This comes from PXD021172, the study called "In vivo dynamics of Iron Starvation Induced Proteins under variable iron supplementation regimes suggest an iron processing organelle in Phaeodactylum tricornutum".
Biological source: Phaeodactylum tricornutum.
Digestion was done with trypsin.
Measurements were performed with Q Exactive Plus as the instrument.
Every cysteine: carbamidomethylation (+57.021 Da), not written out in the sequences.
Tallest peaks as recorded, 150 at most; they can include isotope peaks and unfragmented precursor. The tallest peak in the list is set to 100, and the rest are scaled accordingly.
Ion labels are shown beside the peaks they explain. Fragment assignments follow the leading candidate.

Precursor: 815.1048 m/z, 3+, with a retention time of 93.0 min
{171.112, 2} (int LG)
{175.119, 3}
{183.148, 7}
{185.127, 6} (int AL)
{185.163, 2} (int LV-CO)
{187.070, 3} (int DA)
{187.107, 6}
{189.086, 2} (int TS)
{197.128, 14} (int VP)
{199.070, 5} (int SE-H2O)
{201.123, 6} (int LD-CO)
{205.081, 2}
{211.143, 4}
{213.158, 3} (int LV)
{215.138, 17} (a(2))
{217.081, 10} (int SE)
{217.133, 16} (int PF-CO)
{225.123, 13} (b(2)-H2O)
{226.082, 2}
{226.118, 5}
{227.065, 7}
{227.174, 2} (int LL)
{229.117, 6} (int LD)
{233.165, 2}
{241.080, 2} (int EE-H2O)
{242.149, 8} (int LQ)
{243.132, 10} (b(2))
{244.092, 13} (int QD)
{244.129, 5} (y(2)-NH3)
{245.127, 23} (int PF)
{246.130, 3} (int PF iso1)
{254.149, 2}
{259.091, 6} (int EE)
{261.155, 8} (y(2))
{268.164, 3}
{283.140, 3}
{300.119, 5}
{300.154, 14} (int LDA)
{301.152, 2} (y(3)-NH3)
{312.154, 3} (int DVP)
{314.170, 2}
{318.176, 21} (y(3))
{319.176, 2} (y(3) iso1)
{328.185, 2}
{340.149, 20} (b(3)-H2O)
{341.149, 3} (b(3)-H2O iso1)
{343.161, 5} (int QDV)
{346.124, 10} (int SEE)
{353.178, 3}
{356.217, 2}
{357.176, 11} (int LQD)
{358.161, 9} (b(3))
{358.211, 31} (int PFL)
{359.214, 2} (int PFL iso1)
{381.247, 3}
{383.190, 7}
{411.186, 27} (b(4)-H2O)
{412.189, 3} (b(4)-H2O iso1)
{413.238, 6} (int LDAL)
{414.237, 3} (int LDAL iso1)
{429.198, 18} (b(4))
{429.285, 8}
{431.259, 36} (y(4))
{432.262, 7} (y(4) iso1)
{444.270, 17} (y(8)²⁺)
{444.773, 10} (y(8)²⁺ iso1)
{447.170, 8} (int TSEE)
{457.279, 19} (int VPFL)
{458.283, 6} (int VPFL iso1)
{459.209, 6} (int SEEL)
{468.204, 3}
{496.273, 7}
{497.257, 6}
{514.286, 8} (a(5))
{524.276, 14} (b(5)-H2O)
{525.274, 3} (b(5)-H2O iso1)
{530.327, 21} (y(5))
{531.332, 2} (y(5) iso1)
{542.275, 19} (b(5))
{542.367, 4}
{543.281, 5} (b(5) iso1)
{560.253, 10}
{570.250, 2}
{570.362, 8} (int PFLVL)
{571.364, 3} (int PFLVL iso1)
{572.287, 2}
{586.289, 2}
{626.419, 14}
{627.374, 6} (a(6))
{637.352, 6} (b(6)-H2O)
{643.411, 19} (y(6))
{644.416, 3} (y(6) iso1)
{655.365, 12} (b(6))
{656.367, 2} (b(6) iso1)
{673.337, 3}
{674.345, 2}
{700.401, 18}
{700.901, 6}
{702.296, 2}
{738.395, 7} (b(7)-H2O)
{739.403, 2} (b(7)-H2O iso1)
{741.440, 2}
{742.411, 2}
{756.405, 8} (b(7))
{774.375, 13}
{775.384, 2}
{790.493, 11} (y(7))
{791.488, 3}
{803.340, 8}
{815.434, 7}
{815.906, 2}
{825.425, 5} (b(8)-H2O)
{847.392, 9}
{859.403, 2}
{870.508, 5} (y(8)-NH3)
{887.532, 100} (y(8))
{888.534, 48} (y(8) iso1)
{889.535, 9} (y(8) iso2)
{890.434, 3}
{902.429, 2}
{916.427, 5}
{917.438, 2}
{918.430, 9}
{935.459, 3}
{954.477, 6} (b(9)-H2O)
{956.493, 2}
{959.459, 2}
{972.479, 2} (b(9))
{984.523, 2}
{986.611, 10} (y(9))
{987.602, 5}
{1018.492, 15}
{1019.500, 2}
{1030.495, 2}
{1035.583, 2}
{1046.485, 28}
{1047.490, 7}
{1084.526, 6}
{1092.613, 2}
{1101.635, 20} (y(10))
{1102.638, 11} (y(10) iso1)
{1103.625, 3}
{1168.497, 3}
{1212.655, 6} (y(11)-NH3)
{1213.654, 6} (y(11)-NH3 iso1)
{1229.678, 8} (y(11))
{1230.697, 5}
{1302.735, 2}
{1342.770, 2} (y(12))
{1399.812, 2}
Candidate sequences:
1. ELDALLTSEELQDVPFLVLGNK - confident
Mods: none | Monoisotopic mass: 2442.2894 Da | Precursor mass error: +1.3 ppm | Matched intensity: 73% | Bonds covered: 18 of 21 | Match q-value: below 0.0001 | Protein: Uncharacterized protein (Sar1a, B7FXX2) | Residues: 109-130 | Precursor neutral mass: 2442.293 Da